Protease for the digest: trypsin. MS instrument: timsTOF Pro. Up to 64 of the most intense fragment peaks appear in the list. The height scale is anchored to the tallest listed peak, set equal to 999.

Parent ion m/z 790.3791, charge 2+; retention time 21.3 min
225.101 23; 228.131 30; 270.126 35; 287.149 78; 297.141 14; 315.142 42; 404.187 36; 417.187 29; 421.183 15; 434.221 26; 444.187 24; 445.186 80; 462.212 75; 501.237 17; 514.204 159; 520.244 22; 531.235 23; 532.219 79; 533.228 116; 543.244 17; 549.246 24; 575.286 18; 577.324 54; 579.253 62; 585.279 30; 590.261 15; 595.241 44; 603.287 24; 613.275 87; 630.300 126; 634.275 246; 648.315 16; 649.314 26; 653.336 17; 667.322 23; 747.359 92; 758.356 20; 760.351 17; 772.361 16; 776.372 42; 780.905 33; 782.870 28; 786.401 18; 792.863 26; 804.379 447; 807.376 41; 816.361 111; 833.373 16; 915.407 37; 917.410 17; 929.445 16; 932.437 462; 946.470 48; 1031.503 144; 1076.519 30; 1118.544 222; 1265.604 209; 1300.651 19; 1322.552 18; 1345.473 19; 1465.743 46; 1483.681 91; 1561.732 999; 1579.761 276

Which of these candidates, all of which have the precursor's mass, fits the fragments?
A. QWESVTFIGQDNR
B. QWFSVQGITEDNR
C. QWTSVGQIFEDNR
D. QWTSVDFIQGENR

B fits best. Tally of matched b and y ions: 5 for A, 15 for B, 4 for C and 3 for D.

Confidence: 99%
Fragment annotation:
ion	m/z
internal VQ	228.131
a2	287.149
b2	315.142
y3	404.187
internal WFS	421.183
a3	434.221
b3-NH3	445.186
b3	462.212
b4-H2O	531.235
b4-NH3	532.219
y4	533.228
b4	549.246
b5-H2O	630.300
y5	634.275
b5	648.315
y6	747.359
b6-H2O	758.356
b6	776.372
y7	804.379
b7-NH3	816.361
y8-NH3	915.407
b8-NH3	929.445
y8	932.437
b8	946.470
y9	1031.503
y10	1118.544
y11	1265.604